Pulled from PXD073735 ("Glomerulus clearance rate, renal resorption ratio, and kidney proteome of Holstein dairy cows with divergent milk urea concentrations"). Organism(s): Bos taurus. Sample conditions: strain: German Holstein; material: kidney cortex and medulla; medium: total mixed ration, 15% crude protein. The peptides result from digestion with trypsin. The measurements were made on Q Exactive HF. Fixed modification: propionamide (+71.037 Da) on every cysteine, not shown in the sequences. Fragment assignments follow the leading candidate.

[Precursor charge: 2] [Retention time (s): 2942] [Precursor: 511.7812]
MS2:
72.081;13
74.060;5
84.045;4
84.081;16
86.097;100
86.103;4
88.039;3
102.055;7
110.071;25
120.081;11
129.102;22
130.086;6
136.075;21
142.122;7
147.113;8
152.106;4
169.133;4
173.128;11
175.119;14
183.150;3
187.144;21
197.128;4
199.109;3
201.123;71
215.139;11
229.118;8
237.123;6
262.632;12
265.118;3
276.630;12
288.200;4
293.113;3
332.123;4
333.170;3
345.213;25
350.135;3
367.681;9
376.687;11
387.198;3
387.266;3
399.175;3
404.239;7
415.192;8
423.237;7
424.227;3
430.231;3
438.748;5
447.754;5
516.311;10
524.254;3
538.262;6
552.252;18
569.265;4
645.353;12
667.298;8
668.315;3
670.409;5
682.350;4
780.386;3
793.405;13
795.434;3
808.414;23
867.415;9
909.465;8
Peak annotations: imm L/I (86.097), y6 (808.414), imm Y (136.075), a2 (187.144), y1 (175.119), imm V (72.081), y5 (645.353), b2 (215.139), y4 (516.311), y7 (909.465), imm E (102.055), imm T (74.060), b2-H2O (197.128), imm E-H2O (84.045), y2 (288.200), y3 (387.266)
Peptide: LTYEEVLR
How sure: 99%
Not ruled out: none
Modifications: none | Elemental formula: C46H75N11O15 | Calculated mass: 1021.5444 Da | Intensity explained: 39% | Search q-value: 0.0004 | Source protein: Inter-alpha-trypsin inhibitor heavy chain H1 (ITIH1, Q0VCM5) | Protein's organism: Bos taurus | Observed mass: 1021.548 Da
Probable co-eluting peptide: REEHLSIEDFTR (3+, m/z 511.25): b3 (415.192), y4 (538.262), b4 (552.252), y5 (667.298), y6 (780.386), y7 (867.415)